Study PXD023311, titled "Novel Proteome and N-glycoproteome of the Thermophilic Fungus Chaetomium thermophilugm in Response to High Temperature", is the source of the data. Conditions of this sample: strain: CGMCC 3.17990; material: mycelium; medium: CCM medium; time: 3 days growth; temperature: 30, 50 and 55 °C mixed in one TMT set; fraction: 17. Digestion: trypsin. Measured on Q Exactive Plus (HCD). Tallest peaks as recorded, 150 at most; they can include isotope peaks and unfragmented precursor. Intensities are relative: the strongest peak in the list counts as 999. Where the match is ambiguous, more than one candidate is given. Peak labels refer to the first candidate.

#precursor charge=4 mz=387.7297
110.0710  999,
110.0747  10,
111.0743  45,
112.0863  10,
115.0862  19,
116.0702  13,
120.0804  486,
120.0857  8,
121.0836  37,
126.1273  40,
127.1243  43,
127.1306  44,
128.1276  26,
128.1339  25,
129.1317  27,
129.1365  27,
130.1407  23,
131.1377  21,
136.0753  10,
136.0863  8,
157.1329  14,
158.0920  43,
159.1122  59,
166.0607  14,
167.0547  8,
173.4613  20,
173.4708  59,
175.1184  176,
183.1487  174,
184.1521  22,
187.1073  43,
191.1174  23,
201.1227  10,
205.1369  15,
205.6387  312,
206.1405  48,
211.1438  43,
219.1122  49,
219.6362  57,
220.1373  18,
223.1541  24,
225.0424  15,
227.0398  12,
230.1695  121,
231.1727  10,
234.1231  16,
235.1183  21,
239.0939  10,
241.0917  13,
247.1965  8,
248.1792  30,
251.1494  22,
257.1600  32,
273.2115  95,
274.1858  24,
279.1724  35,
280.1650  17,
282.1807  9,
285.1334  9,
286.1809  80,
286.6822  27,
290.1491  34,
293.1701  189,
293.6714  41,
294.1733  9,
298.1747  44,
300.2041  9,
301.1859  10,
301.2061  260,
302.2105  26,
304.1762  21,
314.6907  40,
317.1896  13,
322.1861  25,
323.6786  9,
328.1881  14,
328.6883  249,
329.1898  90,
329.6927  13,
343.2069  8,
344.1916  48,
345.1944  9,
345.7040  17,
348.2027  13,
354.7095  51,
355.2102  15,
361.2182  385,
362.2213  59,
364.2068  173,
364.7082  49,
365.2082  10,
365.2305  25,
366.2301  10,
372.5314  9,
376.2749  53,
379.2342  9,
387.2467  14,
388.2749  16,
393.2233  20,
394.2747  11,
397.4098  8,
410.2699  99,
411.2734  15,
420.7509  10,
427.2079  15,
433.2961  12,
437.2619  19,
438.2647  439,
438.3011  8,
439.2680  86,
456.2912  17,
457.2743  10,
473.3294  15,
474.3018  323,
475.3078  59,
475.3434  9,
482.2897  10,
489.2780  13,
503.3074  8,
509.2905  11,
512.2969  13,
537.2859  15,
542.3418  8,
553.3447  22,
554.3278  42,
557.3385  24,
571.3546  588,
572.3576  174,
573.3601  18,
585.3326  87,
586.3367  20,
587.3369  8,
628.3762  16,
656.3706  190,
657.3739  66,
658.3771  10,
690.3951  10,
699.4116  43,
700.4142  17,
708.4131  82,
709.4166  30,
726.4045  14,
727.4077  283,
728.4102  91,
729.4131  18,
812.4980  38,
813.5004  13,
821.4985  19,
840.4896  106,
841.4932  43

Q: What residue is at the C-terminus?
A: R (arginine).

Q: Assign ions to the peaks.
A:
  110.0710 imm(H)
  111.0743 imm(H) isotope
  112.0863 imm(R-NH3)
  120.0804 imm(F)
  121.0836 imm(F) isotope
  126.1273 reporter ion
  127.1243 reporter ion
  127.1306 reporter ion
  128.1276 reporter ion
  128.1339 reporter ion
  129.1317 reporter ion
  129.1365 reporter ion
  130.1407 reporter ion
  131.1377 reporter ion
  158.0920 y1-NH3
  159.1122 internal-SV-CO
  175.1184 y1
  183.1487 internal-PI-CO
  184.1521 internal-PI-CO isotope
  187.1073 internal-SV
  191.1174 internal-FA-CO
  201.1227 internal-IS
  211.1438 internal-PI
  219.1122 internal-FA
  219.6362 b2++
  220.1373 b2++ isotope
  223.1541 internal-LH-CO
  230.1695 intact tag
  231.1727 intact tag isotope
  235.1183 internal-HP
  251.1494 internal-LH
  257.1600 y2-NH3
  273.2115 a1
  274.1858 y2
  280.1650 internal-PIS-H2O
  285.1334 internal-HF
  286.1809 y5++
  286.6822 y5++ isotope
  290.1491 internal-FAA
  293.1701 b3++
  293.6714 b3++ isotope
  294.1733 b3++ 2nd isotope
  298.1747 internal-PIS
  301.2061 b1
  302.2105 b1 isotope
  322.1861 internal-ALH
  328.6883 b4++
  329.1898 b4++ isotope
  329.6927 b4++ 2nd isotope
  343.2069 y3-H2O
  344.1916 y3-NH3
  345.1944 y3-NH3 isotope
  345.7040 y6-H2O++
  348.2027 internal-LHP
  354.7095 y6++
  355.2102 y6++ isotope
  361.2182 y3
  362.2213 y3 isotope
  364.2068 b5++
  364.7082 b5++ isotope
  365.2082 b5++ 2nd isotope
  393.2233 internal-AALH
  410.2699 a2
  411.2734 a2 isotope
  420.7509 b6++
  427.2079 internal-HFAA
  438.2647 b2
  439.2680 b2 isotope
  456.2912 y4-H2O
  457.2743 y4-NH3
  474.3018 y4
  475.3078 y4 isotope
  482.2897 y9++
  489.2780 b7++
  553.3447 y5-H2O
  554.3278 y5-NH3
  557.3385 a3
  571.3546 y5
  572.3576 y5 isotope
  573.3601 y5 2nd isotope
  585.3326 b3
  586.3367 b3 isotope
  587.3369 b3 2nd isotope
  628.3762 a4
  656.3706 b4
  657.3739 b4 isotope
  658.3771 b4 2nd isotope
  699.4116 a5
  700.4142 a5 isotope
  708.4131 y6
  709.4166 y6 isotope
  727.4077 b5
  728.4102 b5 isotope
  729.4131 b5 2nd isotope
  812.4980 a6
  813.5004 a6 isotope
  821.4985 y7
  840.4896 b6
  841.4932 b6 isotope

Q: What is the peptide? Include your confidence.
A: (+229.16)-AHFAALHPISVR - 99%

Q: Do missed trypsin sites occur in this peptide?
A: Count: 0.

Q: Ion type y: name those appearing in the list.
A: y1, y2, y3, y4, y5, y6, y7 and y9.

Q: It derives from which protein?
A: RRM domain-containing protein (CTHT_0013040, G0S1B8, Chaetomium thermophilum), residues 160 to 171.